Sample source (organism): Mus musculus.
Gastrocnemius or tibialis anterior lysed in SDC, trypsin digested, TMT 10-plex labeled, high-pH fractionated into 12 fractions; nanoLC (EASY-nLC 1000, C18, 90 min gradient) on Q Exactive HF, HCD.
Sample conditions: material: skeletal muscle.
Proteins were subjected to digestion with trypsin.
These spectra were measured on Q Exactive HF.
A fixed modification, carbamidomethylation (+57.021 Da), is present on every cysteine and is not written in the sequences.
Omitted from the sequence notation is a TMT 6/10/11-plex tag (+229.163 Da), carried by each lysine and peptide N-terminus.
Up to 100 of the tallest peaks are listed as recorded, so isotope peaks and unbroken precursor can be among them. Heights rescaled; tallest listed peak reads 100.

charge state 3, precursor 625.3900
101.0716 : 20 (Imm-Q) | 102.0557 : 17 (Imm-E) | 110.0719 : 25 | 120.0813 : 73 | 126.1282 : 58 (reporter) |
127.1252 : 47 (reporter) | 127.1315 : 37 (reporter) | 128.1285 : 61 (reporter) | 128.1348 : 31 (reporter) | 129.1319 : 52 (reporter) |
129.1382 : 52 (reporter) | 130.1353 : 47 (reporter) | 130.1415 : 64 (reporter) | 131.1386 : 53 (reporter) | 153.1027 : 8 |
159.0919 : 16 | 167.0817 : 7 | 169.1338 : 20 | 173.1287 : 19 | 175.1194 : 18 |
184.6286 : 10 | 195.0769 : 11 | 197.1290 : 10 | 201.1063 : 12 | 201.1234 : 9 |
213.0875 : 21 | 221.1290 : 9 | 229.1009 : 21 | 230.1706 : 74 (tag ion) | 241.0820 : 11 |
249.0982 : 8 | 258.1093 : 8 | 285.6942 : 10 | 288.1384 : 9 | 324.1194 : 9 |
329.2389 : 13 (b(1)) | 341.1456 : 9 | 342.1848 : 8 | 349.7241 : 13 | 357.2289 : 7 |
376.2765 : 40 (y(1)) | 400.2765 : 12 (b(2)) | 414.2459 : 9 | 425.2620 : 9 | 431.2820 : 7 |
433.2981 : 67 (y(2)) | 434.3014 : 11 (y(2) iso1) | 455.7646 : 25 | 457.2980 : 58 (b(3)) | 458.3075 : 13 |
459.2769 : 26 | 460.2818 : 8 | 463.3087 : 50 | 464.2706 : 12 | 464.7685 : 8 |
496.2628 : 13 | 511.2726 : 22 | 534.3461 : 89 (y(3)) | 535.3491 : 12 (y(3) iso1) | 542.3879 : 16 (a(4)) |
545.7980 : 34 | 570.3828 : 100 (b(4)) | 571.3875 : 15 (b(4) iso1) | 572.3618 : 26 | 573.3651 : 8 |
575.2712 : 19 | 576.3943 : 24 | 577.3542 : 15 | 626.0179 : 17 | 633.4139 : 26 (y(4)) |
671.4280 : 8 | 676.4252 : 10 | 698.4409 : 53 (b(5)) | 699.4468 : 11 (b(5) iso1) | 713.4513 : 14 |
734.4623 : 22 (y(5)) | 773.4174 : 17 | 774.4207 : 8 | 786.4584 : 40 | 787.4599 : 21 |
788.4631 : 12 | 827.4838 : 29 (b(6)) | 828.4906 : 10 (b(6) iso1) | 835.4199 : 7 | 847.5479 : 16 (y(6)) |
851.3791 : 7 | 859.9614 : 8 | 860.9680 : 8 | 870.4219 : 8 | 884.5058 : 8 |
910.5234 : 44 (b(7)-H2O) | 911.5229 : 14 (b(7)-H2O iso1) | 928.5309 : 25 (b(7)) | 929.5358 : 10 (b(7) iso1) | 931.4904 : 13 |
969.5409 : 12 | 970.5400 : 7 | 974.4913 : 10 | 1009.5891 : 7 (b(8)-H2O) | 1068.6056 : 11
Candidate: VAGIQETVLTVTGK [probable, 90%]
Theoretical neutral mass: 1873.1290 Da | Error: +10.2 ppm | Explained intensity: 58% | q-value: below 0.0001 | Protein match: Supervillin (Svil, Q8K4L3) | Organism: Mus musculus | Residues the ladder does not order: none